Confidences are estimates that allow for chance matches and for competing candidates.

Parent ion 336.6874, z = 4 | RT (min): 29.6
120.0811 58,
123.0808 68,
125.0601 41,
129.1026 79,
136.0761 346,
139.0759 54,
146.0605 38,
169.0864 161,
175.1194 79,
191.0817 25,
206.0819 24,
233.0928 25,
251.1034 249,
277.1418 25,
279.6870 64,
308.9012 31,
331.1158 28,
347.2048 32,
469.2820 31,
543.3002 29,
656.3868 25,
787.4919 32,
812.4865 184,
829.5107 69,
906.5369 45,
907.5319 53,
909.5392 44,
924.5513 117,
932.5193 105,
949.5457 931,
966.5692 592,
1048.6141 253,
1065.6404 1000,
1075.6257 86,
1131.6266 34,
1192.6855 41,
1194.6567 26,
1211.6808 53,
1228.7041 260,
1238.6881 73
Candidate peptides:
1. DYVHRIGRTAR (prob. 98%)
Molecular formula: C57H94N22O16 | Cleavages seen: 6 of 10 | Protein match: Probable ATP-dependent RNA helicase DDX17 (DDX17, Q92841) | Residues: 501-511 | Order not fixed by the main ion series: R5-R8, T9-A10
Peak identities: y1 +R at 175.1194, y3 +TA at 347.2048, y7 at 829.5107, y8 +H at 966.5692, y9 +V at 1065.6404, y10 +Y at 1228.7041, y5-17 at 543.3002, y6-17 at 656.3868, y7-17 at 812.4865, y8-17 at 949.5457, y9-17 at 1048.6141, y10-17 at 1211.6808, a2 at 251.1034, Y immonium at 136.0761

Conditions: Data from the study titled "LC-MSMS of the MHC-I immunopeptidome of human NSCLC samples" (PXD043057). Derived from Homo sapiens. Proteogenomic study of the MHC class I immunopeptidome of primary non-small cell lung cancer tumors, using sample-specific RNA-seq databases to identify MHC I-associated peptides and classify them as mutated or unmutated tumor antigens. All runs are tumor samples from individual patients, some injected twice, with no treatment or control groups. Sample conditions: material: lung tumor tissue; clinical group: non-small cell lung carcinoma; extract: MHC class I immunoprecipitation (W6/32), eluted peptides. Digestion: none; peptides measured without protease treatment. Data were collected on orbitrap.